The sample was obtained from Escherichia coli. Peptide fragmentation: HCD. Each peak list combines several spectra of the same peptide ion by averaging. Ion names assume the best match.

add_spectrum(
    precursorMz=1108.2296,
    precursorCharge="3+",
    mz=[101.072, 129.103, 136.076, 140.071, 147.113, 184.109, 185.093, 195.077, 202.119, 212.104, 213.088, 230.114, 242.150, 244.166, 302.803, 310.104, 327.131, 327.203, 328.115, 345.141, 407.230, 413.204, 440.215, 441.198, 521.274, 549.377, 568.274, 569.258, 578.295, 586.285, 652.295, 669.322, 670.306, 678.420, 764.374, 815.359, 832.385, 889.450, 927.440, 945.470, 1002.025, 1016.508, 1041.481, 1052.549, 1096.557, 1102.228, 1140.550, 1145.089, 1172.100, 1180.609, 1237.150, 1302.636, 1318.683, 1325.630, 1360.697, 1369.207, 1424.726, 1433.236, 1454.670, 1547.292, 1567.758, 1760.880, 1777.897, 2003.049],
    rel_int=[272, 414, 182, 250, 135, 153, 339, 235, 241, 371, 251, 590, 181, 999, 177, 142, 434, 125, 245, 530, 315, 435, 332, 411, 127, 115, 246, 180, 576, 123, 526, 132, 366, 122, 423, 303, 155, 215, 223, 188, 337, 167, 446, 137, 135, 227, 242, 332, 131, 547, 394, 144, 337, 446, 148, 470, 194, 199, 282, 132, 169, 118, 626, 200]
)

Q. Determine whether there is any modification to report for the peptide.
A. No.

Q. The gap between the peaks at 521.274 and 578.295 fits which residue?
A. The step is 57.021; glycine (G) has residue mass 57.021 and matches it.

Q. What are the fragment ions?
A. 244.166 y2; 1777.897 y15; 230.114 b2; 578.295 y5; 1180.609 y21²⁺; 345.141 b3; 1369.207 y24²⁺; 1041.481 y8; 1325.630 y11; 327.131 b3-H2O; 764.374 y6; 129.103 y1-H2O; 441.198 b4-NH3; 1237.150 y22²⁺; 212.104 b2-H2O; 670.306 b6-NH3; 1002.025 y17²⁺; 1318.683 y23²⁺; 1145.089 y20²⁺; 440.215 b4-H2O; 407.230 y3; 1454.670 y12; 101.072 a1; 213.088 b2-NH3; 568.274 b5-H2O; 328.115 b3-NH3; 1140.550 y9; 202.119 a2; 1102.228 precursor-H2O³⁺; 927.440 y7; 889.450 y15²⁺; 2003.049 y17; 1433.236 y25²⁺; 1424.726 y25-NH3²⁺; 945.470 b8-H2O; 136.076 imm. Y; 242.150 int. LQ; 569.258 b5-NH3; 1567.758 y13; 1016.508 b9-H2O; 832.385 b7-H2O; 1360.697 y24-NH3²⁺; 1302.636 b12-H2O; 1052.549 y18²⁺; 147.113 y1; 1547.292 y27²⁺; 669.322 b6-H2O; 1172.100 y21-NH3²⁺; 521.274 y4; 327.203 int. TPK; 586.285 b5; 678.420 int. PKPLLE; 1760.880 y15-NH3; 549.377 int. PKPLL

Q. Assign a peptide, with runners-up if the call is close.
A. {"QTDLQTYLAANTPKPLLEGQVNYWGNYPK": "near certain"}

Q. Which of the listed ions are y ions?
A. y1, y2, y3, y4, y5, y6, y7, y8, y9, y11, y12, y13, y15, y17, y18, y20, y21, y22, y23, y24, y25 and y27.